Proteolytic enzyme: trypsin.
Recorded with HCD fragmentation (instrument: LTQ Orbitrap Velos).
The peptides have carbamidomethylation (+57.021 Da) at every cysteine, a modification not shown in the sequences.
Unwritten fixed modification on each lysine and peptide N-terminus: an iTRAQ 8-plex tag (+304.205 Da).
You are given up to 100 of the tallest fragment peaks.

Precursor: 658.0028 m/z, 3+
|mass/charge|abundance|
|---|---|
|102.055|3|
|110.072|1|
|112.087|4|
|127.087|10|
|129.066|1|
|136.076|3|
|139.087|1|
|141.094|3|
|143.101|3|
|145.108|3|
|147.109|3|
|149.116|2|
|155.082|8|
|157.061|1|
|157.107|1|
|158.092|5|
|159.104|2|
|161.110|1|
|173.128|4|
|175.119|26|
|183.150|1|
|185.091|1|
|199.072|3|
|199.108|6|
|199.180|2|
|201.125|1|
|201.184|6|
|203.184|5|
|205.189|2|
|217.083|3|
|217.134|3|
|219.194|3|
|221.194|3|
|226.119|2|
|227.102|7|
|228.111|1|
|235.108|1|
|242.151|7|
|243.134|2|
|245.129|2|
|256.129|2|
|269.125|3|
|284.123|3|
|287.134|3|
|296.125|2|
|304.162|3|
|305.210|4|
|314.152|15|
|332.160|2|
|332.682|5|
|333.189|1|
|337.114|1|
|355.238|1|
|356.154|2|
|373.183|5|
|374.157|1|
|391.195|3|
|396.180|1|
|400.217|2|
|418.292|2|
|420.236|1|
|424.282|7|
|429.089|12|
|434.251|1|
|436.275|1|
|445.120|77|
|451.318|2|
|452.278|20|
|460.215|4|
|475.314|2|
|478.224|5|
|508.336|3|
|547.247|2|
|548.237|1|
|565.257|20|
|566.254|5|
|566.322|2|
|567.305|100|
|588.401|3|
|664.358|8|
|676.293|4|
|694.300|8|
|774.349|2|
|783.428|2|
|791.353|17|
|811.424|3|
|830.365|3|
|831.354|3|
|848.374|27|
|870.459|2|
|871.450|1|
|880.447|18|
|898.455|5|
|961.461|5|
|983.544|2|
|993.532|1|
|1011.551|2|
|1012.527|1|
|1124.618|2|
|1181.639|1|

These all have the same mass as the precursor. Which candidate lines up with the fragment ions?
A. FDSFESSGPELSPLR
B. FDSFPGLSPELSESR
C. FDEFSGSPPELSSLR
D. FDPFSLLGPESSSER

Candidate D. The number of matched b and y ions is 3 for A, 6 for B, 3 for C and 18 for D.

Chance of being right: 99%
Annotation: y1 175.119 | y2 304.162 | y3 391.195 | y4 478.224 | y5 565.257 | y6 694.300 | y7 791.353 | y7 2+ 396.180 | y8 848.374 | y9 961.461 | b1 452.278 | b2 567.305 | b3 664.358 | b4 811.424 | b5 898.455 | b6 1011.551 | b7 1124.618 | b8 1181.639 | y1-H2O 157.107 | y1-NH3 158.092 | y2-NH3 287.134 | y3-H2O 373.183 | y4-H2O 460.215 | y5-H2O 547.247 | y5-NH3 548.237 | y6-H2O 676.293 | y8-H2O 830.365 | y8-NH3 831.354 | b5-H2O 880.447 | b6-H2O 993.532 | a1 424.282 | a4 783.428 | a5 870.459 | a6 983.544 | internal-GP-CO 127.087 | internal-GP 155.082 | internal-SL-CO 173.128 | internal-ES-H2O 199.072 | internal-PE-CO 199.108 | internal-SL 201.125 | internal-ES 217.083 | internal-PF-CO 217.134 | internal-PE 227.102 | internal-FS 235.108 | internal-PF 245.129 | internal-GPE 284.123 | internal-PFS-H2O 314.152 | internal-PFS 332.160 | E immonium 102.055 | R-NH3 immonium 112.087 | intact tag 305.210 | y5 isotope 566.254 | a5 isotope 871.450